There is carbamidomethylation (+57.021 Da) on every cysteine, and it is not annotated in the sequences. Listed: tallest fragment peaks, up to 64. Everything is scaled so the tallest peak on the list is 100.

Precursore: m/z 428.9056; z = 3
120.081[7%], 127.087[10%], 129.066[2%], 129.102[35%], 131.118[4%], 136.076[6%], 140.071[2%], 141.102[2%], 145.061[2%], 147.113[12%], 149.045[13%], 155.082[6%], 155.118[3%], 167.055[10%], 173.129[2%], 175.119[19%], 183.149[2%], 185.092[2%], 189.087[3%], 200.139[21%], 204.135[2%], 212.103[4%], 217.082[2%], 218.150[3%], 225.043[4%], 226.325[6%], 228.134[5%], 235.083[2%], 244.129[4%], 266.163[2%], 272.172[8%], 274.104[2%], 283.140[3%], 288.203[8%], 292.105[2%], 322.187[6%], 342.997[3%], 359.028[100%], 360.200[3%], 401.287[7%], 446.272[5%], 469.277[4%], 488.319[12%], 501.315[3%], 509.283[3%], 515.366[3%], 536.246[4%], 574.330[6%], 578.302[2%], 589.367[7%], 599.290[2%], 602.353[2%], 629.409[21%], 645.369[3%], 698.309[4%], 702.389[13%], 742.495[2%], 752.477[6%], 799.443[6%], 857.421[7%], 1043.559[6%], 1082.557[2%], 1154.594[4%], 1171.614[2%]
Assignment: LQAQRNELNAK (good, 90%)
PTMs: none
Formula: C53H93N19O18
Precursor error: +0.3 ppm
Share of listed intensity explained: 18%
Protein: 26S proteasome regulatory subunit 8 (Psmc5, P62198)
Residues: 45-55
Neutral mass: 1283.695 Da
Fragment ions:
129.102  y1-H2O
147.113  y1
200.139  y2-H2O
218.150  y2
1043.559  y9
1154.594  y10-NH3
1171.614  y10

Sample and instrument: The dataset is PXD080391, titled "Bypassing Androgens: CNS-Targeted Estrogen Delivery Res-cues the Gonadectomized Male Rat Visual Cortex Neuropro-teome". Sampled organism(s): Rattus norvegicus. The digest was prepared with trypsin. Spectra were acquired on Orbitrap Exploris 480.